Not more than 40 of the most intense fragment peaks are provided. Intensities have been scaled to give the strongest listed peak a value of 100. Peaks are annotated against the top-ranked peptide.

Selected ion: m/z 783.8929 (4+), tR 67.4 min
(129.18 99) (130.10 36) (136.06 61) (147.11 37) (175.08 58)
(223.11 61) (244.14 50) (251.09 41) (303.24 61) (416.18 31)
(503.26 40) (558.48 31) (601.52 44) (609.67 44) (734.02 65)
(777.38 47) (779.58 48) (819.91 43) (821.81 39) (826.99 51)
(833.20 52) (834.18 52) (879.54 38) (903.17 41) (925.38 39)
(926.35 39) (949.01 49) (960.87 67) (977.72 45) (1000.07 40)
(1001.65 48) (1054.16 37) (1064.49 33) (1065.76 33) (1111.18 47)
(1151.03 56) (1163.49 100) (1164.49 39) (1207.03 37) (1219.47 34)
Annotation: y1 +R (175.08), y2 +Q (303.24), y3 +I (416.18), y4 +S (503.26), y7 +RDC(triox) (925.38), y17++ (1064.49), y19++ +GD (1151.03), y20++ +L (1207.03), b2 +HI (251.09), a2 (223.11), precursor-H2O++++ (779.58), immonium Y (136.06)
Proposed sequence: HIEVQILGDKYGNVVHLYERDC(triox)SIQR (moderate)
Measured neutral mass: 3131.542 Da

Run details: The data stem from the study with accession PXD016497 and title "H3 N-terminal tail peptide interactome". The origin of the sample is Xenopus laevis. Proteolysis: trypsin. The instrument in this experiment was Orbitrap Fusion; ions were fragmented by HCD. Fragment m/z values are accurate only to about 0.5.